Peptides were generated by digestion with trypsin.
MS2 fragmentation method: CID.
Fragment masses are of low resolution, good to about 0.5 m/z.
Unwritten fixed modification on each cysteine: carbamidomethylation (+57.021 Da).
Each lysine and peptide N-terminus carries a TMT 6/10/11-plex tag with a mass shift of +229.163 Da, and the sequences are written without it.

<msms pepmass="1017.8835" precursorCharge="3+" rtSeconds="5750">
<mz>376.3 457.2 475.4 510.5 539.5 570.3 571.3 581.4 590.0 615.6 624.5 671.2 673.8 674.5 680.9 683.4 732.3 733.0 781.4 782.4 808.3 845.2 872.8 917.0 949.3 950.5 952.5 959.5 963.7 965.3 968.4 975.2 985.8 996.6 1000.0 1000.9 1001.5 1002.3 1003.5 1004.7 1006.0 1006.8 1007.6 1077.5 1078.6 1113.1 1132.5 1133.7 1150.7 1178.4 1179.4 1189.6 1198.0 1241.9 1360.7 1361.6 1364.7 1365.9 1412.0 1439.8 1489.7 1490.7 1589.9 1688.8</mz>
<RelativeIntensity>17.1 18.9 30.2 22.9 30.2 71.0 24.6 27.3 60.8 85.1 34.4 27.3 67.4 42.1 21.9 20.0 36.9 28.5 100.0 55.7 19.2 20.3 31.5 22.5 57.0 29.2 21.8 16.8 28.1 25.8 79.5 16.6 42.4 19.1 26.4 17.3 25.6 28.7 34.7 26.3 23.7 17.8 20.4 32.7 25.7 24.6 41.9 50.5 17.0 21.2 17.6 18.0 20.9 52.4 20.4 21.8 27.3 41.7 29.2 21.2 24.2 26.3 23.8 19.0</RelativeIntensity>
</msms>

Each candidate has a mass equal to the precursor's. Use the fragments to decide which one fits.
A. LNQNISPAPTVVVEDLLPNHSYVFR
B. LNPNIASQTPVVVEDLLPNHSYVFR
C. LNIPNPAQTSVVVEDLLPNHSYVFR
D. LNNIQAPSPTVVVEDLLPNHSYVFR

LNIPNPAQTSVVVEDLLPNHSYVFR (C).

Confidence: 99%
Marked peaks:
m/z 457.2: b2
m/z 570.3: b3
m/z 571.3: b3+i
m/z 671.2: y5
m/z 680.9: y11(2+)
m/z 732.3: b12(2+)
m/z 781.4: b5
m/z 782.4: b5+i
m/z 808.3: y6
m/z 1002.3: y8-NH3
m/z 1077.5: b8
m/z 1078.6: b8+i
m/z 1132.5: y9
m/z 1241.9: y22(2+)
m/z 1360.7: y11
m/z 1361.6: y11+i
m/z 1364.7: b11
m/z 1365.9: b23(2+)
m/z 1489.7: y12
m/z 1490.7: y12+i